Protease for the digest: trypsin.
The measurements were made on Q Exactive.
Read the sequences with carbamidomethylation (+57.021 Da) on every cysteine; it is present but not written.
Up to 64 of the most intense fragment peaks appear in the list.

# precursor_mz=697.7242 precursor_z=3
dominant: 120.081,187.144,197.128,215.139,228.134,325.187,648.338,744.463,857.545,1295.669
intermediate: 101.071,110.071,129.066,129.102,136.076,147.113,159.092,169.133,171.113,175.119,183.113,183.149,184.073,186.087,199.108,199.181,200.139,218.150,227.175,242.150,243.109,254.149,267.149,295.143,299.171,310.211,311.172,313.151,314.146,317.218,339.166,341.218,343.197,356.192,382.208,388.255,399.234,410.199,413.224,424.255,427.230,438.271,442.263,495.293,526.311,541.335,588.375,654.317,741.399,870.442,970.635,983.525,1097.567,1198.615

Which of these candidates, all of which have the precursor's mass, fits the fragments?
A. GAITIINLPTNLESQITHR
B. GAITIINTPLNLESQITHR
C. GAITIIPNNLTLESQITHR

The answer is GAITIINLPTNLESQITHR, option A. Matched ions (b and y): 13 for A, 10 for B and 9 for C.

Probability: 99%
Interpreted peaks: a2 = 101.071 | Imm-H = 110.071 | b2 = 129.066 | y1 = 175.119 | b3 = 242.150 | int(PTN) = 313.151 | b4-H2O = 325.187 | int(IIN) = 341.218 | b4 = 343.197 | y3 = 413.224 | b5-H2O = 438.271 | int(TIIN) = 442.263 | y4 = 526.311 | y11++ = 648.338 | y6 = 741.399 | y7 = 870.442 | y8 = 983.525 | y9 = 1097.567 | y10 = 1198.615 | y11 = 1295.669